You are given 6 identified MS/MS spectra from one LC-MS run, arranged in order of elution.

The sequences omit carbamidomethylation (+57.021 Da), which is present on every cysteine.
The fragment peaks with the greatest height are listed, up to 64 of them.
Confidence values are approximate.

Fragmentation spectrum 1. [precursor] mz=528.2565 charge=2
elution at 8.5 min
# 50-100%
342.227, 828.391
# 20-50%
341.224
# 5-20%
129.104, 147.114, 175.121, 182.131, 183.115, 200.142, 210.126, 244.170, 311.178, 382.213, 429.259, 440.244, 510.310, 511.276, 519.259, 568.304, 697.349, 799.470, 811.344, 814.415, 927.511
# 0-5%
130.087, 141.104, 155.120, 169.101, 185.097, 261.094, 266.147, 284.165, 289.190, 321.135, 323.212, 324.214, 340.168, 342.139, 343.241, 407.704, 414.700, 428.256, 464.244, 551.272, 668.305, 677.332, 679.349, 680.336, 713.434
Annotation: [(828.391, "y6"), (697.349, "y5"), (519.259, "precursor-H2O(2+)"), (175.121, "y1"), (200.142, "a2"), (568.304, "y4"), (440.244, "y3"), (210.126, "b2-H2O"), (551.272, "y4-NH3"), (414.700, "y6(2+)")]
Call: QVMEQQHR
Confidence in the match: 0.98
Competing matches: nothing close
Calculated mass: 1054.4978 Da
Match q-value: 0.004

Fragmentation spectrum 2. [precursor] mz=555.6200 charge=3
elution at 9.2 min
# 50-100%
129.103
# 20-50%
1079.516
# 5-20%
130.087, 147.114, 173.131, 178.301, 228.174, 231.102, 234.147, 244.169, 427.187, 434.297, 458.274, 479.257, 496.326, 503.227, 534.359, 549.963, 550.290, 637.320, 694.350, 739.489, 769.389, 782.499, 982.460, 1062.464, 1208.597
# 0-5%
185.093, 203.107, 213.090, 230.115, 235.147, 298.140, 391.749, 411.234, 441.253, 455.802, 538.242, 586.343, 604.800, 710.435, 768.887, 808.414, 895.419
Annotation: [(129.103, "y1-H2O"), (1079.516, "y12"), (550.290, "y6"), (147.114, "y1"), (694.350, "y8"), (234.147, "y2"), (479.257, "y5"), (637.320, "y7"), (130.087, "y1-NH3"), (458.274, "b4"), (1062.464, "y12-NH3"), (982.460, "y11"), (768.887, "y16(2+)"), (895.419, "y10")]
Call: KTEVKPSSNGSASSASK
Confidence in the match: 0.99
Competing matches: nothing close
Calculated mass: 1663.8377 Da
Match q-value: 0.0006

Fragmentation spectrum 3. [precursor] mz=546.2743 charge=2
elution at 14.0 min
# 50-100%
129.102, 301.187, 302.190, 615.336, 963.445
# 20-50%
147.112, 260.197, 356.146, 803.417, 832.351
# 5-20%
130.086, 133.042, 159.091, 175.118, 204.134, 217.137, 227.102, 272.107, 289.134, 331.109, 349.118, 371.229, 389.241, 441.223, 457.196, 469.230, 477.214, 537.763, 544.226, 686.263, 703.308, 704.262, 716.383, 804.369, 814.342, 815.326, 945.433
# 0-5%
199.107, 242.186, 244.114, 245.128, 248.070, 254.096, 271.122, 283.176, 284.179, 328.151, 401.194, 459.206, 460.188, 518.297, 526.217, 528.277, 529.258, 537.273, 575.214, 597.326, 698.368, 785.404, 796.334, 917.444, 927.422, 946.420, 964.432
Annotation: [(129.102, "y1-H2O"), (963.445, "y8"), (615.336, "y5"), (356.146, "int. PEE"), (803.417, "y7"), (147.112, "y1"), (832.351, "b7"), (260.197, "y2"), (130.086, "y1-NH3"), (703.308, "b6"), (469.230, "int. PEEI"), (227.102, "int. PE"), (716.383, "y6"), (371.229, "y3-H2O"), (537.763, "precursor-NH3(2+)"), (477.214, "b4"), (945.433, "b8"), (289.134, "b2"), (272.107, "b2-NH3"), (389.241, "y3"), (814.342, "b7-H2O"), (133.042, "imm(C(cam))"), (331.109, "int. CST-H2O"), (349.118, "int. CST"), (457.196, "int. TPEE"), (815.326, "b7-NH3"), (946.420, "y8-NH3"), (459.206, "b4-H2O"), (271.122, "b2-H2O"), (460.188, "b4-NH3"), (917.444, "a8"), (597.326, "y5-H2O"), (927.422, "b8-H2O"), (199.107, "int. TP"), (785.404, "y7-H2O"), (328.151, "int. TPE"), (242.186, "y2-H2O"), (248.070, "int. CS"), (537.273, "precursor-H2O(2+)"), (698.368, "y6-H2O")]
Call: KCSTPEEIK
Confidence in the match: 0.99
Competing matches: nothing close
Calculated mass: 1090.5329 Da
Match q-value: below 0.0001

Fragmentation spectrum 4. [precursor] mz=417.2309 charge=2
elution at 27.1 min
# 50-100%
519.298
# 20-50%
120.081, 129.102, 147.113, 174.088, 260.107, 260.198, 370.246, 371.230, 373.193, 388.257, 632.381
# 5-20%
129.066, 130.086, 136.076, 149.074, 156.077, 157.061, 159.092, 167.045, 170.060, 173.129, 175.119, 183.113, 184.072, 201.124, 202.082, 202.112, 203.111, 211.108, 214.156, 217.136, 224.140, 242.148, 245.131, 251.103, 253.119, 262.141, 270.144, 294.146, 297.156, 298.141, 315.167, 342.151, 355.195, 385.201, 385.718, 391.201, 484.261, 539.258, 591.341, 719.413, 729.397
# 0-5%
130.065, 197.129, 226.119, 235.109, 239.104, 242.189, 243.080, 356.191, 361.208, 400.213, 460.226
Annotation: [(519.298, "y4"), (260.107, "int. MQ"), (260.198, "y2"), (371.230, "y3-NH3"), (129.102, "y1-H2O"), (147.113, "y1"), (174.088, "a2"), (373.193, "int. LMQ"), (632.381, "y5"), (388.257, "y3"), (370.246, "y3-H2O"), (719.413, "y6"), (130.086, "y1-NH3"), (173.129, "int. SL-CO"), (183.113, "int. SL-H2O"), (202.082, "b2"), (217.136, "int. LM-CO"), (315.167, "b3"), (184.072, "b2-H2O"), (201.124, "int. SL"), (297.156, "b3-H2O"), (245.131, "int. LM"), (298.141, "b3-NH3"), (460.226, "int. SLMQ")]
Call: NSLMQLK
Confidence in the match: 0.99
Competing matches: nothing close
Calculated mass: 832.4477 Da
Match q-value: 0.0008

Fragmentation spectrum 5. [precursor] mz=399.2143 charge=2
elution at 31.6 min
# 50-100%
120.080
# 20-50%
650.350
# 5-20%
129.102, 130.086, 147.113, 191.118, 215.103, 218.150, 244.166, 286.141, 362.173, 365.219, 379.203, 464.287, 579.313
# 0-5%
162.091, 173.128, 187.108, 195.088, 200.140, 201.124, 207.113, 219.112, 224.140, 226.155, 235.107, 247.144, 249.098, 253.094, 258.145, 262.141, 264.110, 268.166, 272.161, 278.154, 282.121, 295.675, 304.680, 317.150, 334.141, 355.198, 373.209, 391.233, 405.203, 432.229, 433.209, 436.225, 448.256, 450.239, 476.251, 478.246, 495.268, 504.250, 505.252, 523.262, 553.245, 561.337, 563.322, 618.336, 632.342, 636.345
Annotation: [(120.080, "imm(F)"), (650.350, "y6"), (191.118, "a2"), (365.219, "y3"), (218.150, "y2"), (147.113, "y1"), (579.313, "y5"), (286.141, "int. ADV"), (129.102, "y1-H2O"), (464.287, "y4"), (362.173, "int. DVF"), (215.103, "int. DV"), (130.086, "y1-NH3"), (219.112, "b2"), (433.209, "b4"), (187.108, "int. DV-CO"), (334.141, "b3"), (201.124, "y2-NH3"), (200.140, "y2-H2O"), (247.144, "int. VF"), (632.342, "y6-H2O")]
Call: FADVFAK
Confidence in the match: 0.99
Competing matches: nothing close
Calculated mass: 796.4119 Da
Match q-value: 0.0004
Likely co-fragmented peptide: LQHGSILGFPK (3+), giving y2 244.166, y3 391.233, y4 448.256, b5 523.262, y5 561.337, b6 636.345

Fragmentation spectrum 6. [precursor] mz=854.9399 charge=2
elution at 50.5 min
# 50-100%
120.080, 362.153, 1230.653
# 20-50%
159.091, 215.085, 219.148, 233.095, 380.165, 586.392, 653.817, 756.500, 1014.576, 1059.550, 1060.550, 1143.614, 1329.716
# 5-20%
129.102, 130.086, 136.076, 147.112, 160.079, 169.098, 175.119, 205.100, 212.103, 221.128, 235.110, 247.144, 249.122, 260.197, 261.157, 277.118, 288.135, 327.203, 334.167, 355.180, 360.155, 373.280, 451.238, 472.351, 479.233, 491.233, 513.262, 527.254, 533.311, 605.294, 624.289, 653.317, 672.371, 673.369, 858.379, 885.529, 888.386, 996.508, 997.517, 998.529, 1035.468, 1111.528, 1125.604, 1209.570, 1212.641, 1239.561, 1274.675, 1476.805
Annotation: [(1230.653, "y11"), (362.153, "b3-H2O"), (120.080, "imm(F)"), (215.085, "b2-H2O"), (1014.576, "y9"), (1329.716, "y12"), (233.095, "b2"), (380.165, "b3"), (756.500, "y7"), (1143.614, "y10"), (219.148, "int. FV-CO"), (586.392, "y5"), (885.529, "y8"), (205.100, "a2"), (129.102, "y1-H2O"), (147.112, "y1"), (1476.805, "y13"), (373.280, "y3"), (260.197, "y2"), (249.122, "int. TF"), (247.144, "int. FV"), (451.238, "a4"), (221.128, "int. TF-CO"), (130.086, "y1-NH3"), (472.351, "y4"), (1212.641, "y11-H2O"), (1125.604, "y10-H2O"), (479.233, "b4"), (327.203, "int. INV")]
Call: MTFVSEEEGINVLLK
Confidence in the match: 0.90
Competing matches: nothing close
Calculated mass: 1707.8753 Da
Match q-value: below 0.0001

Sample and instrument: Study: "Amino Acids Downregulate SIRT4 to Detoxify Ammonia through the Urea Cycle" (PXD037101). Sample organism: Mus musculus. The study asks how amino acids regulate ammonia removal and shows that SIRT4 removes lysine carbamylation from ornithine transcarbamylase (OTC K307) to inactivate it. These two runs are carbamyl-lysine-enriched peptide analyses of mouse liver, used to screen for carbamylated proteins. Sample conditions: material: liver; extract: carbamyl-lysine peptide immunoenrichment. The proteins underwent trypsin digestion. Fragmentation was carried out by HCD, with Orbitrap Fusion Lumos as the instrument.